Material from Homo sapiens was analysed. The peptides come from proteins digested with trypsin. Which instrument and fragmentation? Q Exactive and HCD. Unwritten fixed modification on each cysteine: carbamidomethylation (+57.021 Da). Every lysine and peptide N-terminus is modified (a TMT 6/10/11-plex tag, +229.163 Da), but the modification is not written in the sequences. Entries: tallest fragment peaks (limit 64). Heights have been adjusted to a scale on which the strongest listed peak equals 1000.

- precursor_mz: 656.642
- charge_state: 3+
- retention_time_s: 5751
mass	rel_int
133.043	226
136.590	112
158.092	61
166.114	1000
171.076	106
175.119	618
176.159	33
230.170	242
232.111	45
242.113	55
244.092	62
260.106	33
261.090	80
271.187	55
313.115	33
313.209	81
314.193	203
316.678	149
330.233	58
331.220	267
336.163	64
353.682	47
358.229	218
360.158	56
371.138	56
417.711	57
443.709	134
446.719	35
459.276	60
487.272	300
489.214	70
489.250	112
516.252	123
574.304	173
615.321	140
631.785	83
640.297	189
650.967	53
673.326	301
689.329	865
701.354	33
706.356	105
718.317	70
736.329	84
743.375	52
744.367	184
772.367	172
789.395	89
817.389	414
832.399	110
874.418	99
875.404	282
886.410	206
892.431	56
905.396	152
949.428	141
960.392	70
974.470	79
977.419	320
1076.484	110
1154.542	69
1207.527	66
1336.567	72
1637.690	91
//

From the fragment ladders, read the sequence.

The precursor is at m/z 656.642, its charge is 3+, and its neutral mass is 1966.904 Da.

From a start of water plus a proton (19.018), the y ions read from the C-terminal end:
y1 175.119: +156.101 = R
y2 331.220: +156.101 = R
y? 892.431: +561.211 = an unassigned stretch
Between the last y ion and the whole peptide (MH+): 1075.48 = an unassigned stretch

The b series is read from the N-terminus and starts from a proton (1.007):
b1 358.229: +357.222 = Q with the terminal +229.16
b2 487.272: +129.043 = E
b3 574.304: +87.032 = S
b4 689.329: +115.025 = D
b5 817.389: +128.060 = Q
b6 977.419: +160.030 = C(+57.02)
b7 1076.484: +99.065 = V
b8 1207.527: +131.043 = M
b9 1336.567: +129.040 = E
b? 1637.690: +301.123 = a gap that fits D + W (order open)
What remains between the final b ion and the whole peptide (MH+, less water)? 312.21 = perhaps R + R

Together the steps give QESDQCVME(301.123 Da)RR, with each open stretch written as its mass.

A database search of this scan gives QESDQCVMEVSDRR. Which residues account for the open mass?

Gap 301.123 -> VSD (301.127)
Total: 1966.904 Da calculated, 1966.904 Da from the precursor.

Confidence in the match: 99%
Peak assignments:
y2(2+) 166.114
b4 689.329
y1 175.119
b5 817.389
b6 977.419
b2 487.272
y7-NH3 875.404
y2 331.220
tag ion 230.170
imm C(cam) 133.043
b1 358.229
y2-NH3 314.193
y10(2+) 640.297
y6-NH3 744.367
b3 574.304
y5(2+) 316.678
a6 949.428
y5-NH3 615.321
y4-NH3 516.252
b7 1076.484
y7-H2O 874.418
b12 1637.690
a5 789.395
y10-NH3(2+) 631.785
y2-H2O 313.209
int(ME) 261.090
y8-NH3 974.470
b9 1336.567
b6-NH3 960.392
b8 1207.527
int(DQ) 244.092
y1-NH3 158.092
a2 459.276
a1 330.233
y7 892.431
int(VME) 360.158
precursor-NH3(3+) 650.967
y6-H2O 743.375
int(CV-CO) 232.111
y7(2+) 446.719
int(CV) 260.106